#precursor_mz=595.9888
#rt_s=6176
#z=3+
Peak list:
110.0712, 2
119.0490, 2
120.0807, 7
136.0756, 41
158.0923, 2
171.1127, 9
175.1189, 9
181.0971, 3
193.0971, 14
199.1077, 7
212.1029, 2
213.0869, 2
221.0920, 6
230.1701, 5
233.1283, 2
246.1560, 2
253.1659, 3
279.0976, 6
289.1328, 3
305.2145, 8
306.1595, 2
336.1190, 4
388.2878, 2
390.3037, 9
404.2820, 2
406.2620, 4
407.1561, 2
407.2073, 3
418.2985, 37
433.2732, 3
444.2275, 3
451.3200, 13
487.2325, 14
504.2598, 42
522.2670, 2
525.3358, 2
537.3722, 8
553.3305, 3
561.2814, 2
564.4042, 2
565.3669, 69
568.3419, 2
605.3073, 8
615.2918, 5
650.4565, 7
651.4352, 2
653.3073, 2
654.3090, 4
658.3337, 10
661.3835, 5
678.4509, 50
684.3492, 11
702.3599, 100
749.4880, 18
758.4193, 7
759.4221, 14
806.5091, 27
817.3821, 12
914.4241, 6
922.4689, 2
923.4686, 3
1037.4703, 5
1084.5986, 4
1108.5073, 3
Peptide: [TMTpro]-LFLAGYDPTPTMR
Certainty: 99%
Other possibilities: none close
Bond coverage: 12 of 12
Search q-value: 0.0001
From protein: Vacuolar protein sorting-associated protein 26A (Vps26a, P40336)
Protein positions: 250-262
Annotated peaks: imm. F at 120.0807 | imm. Y at 136.0756 | y1-NH3 at 158.0923 | internal PT-CO at 171.1127 | y1 at 175.1189 | internal PT-H2O at 181.0971 | internal GY-CO at 193.0971 | internal PT at 199.1077 | internal DP at 213.0869 | internal GY at 221.0920 | internal YD at 279.0976 | y2-NH3 at 289.1328 | cleaved tag at 305.2145 | y2 at 306.1595 | internal GYD at 336.1190 | a1 at 390.3037 | internal AGYD at 407.1561 | y3 at 407.2073 | b1 at 418.2985 | y4-NH3 at 487.2325 | y4 at 504.2598 | a2 at 537.3722 | b2 at 565.3669 | y5 at 605.3073 | a3 at 650.4565 | b3 at 678.4509 | y6-H2O at 684.3492 | y6 at 702.3599 | b4 at 749.4880 | b5 at 806.5091 | y7 at 817.3821 | y9 at 1037.4703 | b7 at 1084.5986 | y10 at 1108.5073

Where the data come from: Source organism: Mus musculus. The sample: material: chondrocytes; extract: total protein (unenriched); fraction: 08. Proteolysis was carried out with trypsin. Instrument | Orbitrap Fusion Lumos.